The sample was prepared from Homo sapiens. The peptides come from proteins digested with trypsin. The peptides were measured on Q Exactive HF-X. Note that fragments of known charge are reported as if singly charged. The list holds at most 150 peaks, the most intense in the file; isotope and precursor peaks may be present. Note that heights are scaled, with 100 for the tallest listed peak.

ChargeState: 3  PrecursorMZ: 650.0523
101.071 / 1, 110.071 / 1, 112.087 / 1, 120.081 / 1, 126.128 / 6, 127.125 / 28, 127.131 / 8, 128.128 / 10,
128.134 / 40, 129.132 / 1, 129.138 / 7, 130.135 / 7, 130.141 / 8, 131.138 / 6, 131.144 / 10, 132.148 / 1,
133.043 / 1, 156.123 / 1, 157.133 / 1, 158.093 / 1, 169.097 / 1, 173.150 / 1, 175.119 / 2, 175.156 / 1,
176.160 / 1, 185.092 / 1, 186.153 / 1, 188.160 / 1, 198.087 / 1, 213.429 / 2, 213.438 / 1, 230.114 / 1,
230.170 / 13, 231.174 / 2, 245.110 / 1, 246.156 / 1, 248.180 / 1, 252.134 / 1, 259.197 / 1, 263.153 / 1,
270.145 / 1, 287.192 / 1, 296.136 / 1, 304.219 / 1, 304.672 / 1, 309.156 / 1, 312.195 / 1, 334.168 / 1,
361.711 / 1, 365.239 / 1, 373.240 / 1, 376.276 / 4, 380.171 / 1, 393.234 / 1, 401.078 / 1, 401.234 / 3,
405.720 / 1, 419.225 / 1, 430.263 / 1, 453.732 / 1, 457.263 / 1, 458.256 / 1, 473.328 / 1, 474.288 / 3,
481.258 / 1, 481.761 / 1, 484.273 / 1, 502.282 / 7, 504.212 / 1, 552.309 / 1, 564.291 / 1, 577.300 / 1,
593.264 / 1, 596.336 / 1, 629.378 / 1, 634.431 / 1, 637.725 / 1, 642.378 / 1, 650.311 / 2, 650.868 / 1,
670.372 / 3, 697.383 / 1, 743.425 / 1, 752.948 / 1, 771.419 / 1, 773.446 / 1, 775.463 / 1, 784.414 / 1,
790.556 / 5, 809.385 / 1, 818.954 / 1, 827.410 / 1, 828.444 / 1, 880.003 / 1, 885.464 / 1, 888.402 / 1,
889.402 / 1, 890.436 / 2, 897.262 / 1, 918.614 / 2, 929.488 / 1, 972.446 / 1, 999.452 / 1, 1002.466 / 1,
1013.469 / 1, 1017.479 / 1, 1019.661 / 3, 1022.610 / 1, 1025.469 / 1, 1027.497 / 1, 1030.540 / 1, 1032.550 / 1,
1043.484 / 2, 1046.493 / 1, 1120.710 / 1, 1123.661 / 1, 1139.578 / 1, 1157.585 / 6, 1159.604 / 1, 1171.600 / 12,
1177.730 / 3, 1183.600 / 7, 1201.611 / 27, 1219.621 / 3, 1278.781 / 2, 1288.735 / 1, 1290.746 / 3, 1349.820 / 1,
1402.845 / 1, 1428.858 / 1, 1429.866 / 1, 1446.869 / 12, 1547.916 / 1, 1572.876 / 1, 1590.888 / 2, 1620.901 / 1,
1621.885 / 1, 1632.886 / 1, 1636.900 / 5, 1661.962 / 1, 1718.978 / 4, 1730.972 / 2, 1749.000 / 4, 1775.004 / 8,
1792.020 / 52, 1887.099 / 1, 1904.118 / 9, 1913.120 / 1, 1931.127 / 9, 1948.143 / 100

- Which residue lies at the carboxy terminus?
  K = lysine.

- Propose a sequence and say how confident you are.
  [TMT6plex]-GNTPATGTTQGK[TMT6plex]K[TMT6plex]
How sure: very high
Also possible: none found

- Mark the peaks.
    1948.143 precursor
  128.134 tag reporter
  127.125 tag reporter
  230.170 cleaved tag
  1446.869 y10
  128.128 tag reporter
  131.144 tag reporter
  130.141 tag reporter
  127.131 tag reporter
  129.138 tag reporter
  130.135 tag reporter
  502.282 b3
  126.128 tag reporter
  131.138 tag reporter
  790.556 y3
  376.276 y1
  474.288 a3
  401.234 b2
  1019.661 y5
  1177.730 y7
  670.372 b5
  918.614 y4
  1278.781 y8
  231.174 cleaved tag isotope
  287.192 b1
  771.419 b6
  129.132 tag reporter
  1349.820 y9
  1547.916 y11
  1428.858 y10-H2O
  373.240 a2
  1572.876 b12
  828.444 b7
  1120.710 y6
  1661.962 y12
  101.071 imm Q
  484.273 b3-H2O
  259.197 a1
  929.488 b8
  642.378 a5
  1429.866 y10-H2O isotope
  1030.540 b9
  132.148 tag reporter isotope
  743.425 a6

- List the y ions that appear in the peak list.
  y1, y3, y4, y5, y6, y7, y8, y9, y10, y11 and y12.

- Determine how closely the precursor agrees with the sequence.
  The theoretical m/z is 650.0525, which gives an error of -0.4 ppm.

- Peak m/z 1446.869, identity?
  The peak at m/z 1446.869 comes from y10, that is, the last 10 residues (PATGTTQGKK), charge 1+.